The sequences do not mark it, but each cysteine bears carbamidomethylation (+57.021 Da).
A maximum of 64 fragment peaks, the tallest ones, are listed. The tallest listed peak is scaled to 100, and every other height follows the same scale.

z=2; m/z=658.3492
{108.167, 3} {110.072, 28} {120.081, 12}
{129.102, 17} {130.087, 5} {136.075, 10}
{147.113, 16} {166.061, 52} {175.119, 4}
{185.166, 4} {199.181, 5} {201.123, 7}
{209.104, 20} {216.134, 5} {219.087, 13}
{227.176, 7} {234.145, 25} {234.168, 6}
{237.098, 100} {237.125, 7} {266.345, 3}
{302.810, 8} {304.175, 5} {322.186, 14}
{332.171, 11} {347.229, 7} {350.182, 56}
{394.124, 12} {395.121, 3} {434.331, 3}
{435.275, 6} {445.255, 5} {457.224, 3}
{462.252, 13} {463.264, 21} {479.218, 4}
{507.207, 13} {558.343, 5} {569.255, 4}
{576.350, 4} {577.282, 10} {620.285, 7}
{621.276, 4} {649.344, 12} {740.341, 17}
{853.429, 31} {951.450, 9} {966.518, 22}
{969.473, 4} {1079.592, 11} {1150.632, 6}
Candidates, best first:
- [+27.9949]-HALIIYDDLSK (confidence 90%)
Chemical formula: C60H94N14O19
Precursor mass error: +1.4 ppm
Explained intensity: 88%
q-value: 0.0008
Measured neutral mass: 1314.684 Da
Order not shown by the fragments: none
Peak assignments:
110.072,imm H
129.102,y1-H2O
130.087,y1-NH3
136.075,imm Y
147.113,y1
166.061,b1
199.181,internal LI-CO
201.123,internal LS
209.104,a2
216.134,y2-H2O
219.087,b2-H2O
227.176,internal LI
234.145,y2
237.098,b2
322.186,a3
332.171,b3-H2O
347.229,y3
350.182,b3
394.124,internal YDD
435.275,a4
445.255,b4-H2O
462.252,y4
463.264,b4
507.207,internal IYDD
558.343,b5-H2O
576.350,b5
577.282,y5
649.344,precursor-H2O 2+
740.341,y6
853.429,y7
951.450,b8-H2O
966.518,y8
969.473,b8
1079.592,y9
1150.632,y10

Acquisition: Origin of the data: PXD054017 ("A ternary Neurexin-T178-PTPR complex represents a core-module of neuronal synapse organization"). Species in the dataset: Mus musculus and Rattus norvegicus. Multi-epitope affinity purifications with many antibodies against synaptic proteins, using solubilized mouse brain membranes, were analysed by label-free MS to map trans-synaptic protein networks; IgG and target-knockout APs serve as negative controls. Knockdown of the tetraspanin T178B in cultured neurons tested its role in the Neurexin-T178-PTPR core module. Digestion of the proteins employed trypsin.